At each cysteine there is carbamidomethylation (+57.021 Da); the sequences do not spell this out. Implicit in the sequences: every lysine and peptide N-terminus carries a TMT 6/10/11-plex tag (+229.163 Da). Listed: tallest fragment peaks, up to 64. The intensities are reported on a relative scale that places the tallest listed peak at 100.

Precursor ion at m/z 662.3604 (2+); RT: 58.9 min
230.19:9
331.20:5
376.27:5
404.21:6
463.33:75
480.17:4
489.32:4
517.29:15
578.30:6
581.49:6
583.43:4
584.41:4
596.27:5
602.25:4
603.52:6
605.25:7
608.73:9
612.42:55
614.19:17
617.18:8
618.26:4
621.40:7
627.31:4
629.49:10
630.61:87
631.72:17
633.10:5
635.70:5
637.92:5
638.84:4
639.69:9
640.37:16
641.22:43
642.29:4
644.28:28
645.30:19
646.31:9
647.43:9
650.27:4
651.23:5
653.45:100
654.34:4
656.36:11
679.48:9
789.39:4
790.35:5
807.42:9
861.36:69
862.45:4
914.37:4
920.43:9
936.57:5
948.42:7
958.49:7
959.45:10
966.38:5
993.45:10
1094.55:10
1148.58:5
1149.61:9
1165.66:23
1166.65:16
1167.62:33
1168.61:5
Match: GTEQTDSK 0.95
Mods: only the fixed ones
Chemical formula: C49[13C]8H96N12[15N]2O21
Precursor error: -1.6 ppm
Bonds covered: 6 of 7
Species: Rattus norvegicus
Observed mass: 1322.706 Da
Order not fixed by the main ion series: G1-T2
Peak assignments: y1 = 376.27, y5^2 = 404.21, y2 = 463.33, a3 = 489.32, b3 = 517.29, y3 = 578.30, b4-H2O = 627.31, precursor-H2O^2 = 653.45, y4 = 679.48, y5-H2O = 789.39, y5-NH3 = 790.35, y5 = 807.42, b6 = 861.36, b6 isotope = 862.45, a7 = 920.43, y6 = 936.57, b7 = 948.42

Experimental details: The material is from Rattus norvegicus. Experimental condition: strain: Han Wistar (RjHan:WI); time: 12 weeks on diet; diet: CDAA and CSAA animals mixed in one TMT plex. Protein cleavage by trypsin. Fragmentation by CID; spectra measured on Orbitrap Fusion Lumos. Low-resolution MS/MS; allow 0.5 m/z on fragment masses.